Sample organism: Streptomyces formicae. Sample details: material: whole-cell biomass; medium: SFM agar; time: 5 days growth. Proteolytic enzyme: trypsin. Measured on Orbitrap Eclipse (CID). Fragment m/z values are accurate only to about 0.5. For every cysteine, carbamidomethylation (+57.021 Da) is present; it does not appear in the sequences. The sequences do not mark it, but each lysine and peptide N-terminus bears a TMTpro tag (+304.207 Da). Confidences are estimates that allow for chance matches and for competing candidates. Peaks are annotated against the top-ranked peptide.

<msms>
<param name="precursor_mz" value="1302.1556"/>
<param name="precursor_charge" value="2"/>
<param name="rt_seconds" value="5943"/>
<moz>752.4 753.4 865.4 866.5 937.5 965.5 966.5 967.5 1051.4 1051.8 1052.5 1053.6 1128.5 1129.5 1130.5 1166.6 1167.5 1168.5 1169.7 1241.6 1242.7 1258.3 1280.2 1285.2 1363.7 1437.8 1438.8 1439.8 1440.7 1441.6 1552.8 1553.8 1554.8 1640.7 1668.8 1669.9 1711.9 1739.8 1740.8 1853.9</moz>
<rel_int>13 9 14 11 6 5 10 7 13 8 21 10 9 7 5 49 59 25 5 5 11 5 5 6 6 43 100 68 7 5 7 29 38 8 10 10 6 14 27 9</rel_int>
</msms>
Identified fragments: b4 = 752.4, b5 = 865.4, y9 = 965.5, b7 = 1051.4, y10 = 1128.5, y10 iso1 = 1129.5, b8 = 1166.6, y11 = 1241.6, y13 = 1437.8, y14 = 1552.8
Possible sequences:
1. SCAEIADDPVLYASVLEFSGR [high]
Modified residues: only the fixed ones
Formula: C108[13C]7H180N26[15N]2O38S
Mass error: +2.2 ppm
Share of listed intensity explained: 23%
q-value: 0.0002
Measured neutral mass: 2602.297 Da
Residues the ladder does not order: S1-E4, A6-D7, P9-V10, A13-R21